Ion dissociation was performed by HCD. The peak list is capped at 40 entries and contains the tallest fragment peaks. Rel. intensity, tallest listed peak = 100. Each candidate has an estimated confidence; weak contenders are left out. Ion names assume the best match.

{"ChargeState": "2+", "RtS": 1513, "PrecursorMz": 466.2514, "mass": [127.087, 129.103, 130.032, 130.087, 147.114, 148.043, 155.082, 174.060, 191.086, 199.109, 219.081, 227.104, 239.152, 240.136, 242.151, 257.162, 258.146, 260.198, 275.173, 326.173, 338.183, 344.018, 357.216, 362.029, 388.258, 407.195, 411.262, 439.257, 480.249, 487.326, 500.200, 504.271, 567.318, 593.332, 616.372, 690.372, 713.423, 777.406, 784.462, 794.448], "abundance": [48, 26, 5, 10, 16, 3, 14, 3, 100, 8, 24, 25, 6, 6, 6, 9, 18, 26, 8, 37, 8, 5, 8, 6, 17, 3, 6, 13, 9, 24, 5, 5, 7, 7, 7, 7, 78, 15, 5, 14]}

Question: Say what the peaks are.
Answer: 147.114: y(1) +K, 275.173: y(2) +Q, 388.258: y(3) +L, 487.326: y(4) +V, 616.372: y(5) +E, 713.423: y(6) +P, 357.216: y(6)++, 784.462: y(7) +A, 219.081: b(2) +M(+15.99)A, 129.103: y(1)-H2O, 130.087: y(1)-NH3, 257.162: y(2)-H2O, 258.146: y(2)-NH3, 155.082: b(2)-CH4SO, 480.249: b(5)-CH4SO, 593.332: b(6)-CH4SO, 191.086: a(2), 199.109: internal PE-CO, 227.104: internal PE, 242.151: internal LQ, 326.173: internal PEV, 439.257: internal PEVL, 567.318: internal PEVLQ

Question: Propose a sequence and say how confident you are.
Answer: M(+15.99)APEVLQK [near certain]

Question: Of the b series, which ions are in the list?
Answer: b2.

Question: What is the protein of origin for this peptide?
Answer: Beta-adrenergic receptor kinase 1 (GRK2, P25098), residues 357 to 364 (shared; other genes: 1).

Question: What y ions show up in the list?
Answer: y1, y2, y3, y4, y5, y6 and y7.